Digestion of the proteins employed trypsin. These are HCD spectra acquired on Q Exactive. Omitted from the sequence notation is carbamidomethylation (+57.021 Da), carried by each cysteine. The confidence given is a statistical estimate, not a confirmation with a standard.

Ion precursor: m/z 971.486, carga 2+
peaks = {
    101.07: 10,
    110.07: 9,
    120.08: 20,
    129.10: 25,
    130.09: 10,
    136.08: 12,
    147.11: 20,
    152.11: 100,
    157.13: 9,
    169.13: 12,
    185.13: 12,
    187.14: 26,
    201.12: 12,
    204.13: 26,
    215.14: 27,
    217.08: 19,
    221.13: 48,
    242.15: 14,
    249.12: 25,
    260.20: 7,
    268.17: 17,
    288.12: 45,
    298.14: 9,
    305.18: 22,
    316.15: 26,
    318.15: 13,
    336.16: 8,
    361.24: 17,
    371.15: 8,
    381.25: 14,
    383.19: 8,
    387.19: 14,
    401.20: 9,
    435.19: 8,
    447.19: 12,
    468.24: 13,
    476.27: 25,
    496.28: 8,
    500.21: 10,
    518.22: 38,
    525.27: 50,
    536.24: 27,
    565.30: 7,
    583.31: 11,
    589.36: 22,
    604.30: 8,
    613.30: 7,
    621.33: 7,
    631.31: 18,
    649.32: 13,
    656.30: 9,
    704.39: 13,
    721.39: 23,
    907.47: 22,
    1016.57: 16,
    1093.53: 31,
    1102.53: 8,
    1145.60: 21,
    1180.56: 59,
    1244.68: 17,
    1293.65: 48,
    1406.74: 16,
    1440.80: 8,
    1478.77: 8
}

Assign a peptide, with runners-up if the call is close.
{"TFSEAIISGEWK[Crotonyl]GYTGK": 0.99}

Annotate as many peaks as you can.
120.08 = imm F | 129.10 = y1-18 | 130.09 = y1-17 | 136.08 = imm Y | 147.11 = y1 | 157.13 = int(AI-28) | 185.13 = int(AI) | 201.12 = int(IS) | 204.13 = y2 | 217.08 = int(SE) | 221.13 = a2 | 249.12 = b2 | 288.12 = int(SEA) | 305.18 = y3 | 318.15 = b3-18 | 336.16 = b3 | 387.19 = int(ISGE) | 435.19 = int(FSEA) | 447.19 = b4-18 | 468.24 = y4 | 518.22 = b5-18 | 525.27 = y5 | 536.24 = b5 | 621.33 = a6 | 631.31 = b6-18 | 649.32 = b6 | 721.39 = y6 | 907.47 = y7 | 1093.53 = y9 | 1180.56 = y10 | 1293.65 = y11 | 1406.74 = y12

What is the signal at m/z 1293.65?
The peak at m/z 1293.65 belongs to y11, i.e. the last 11 residues (ISGEWKGYTGK), charge 1+.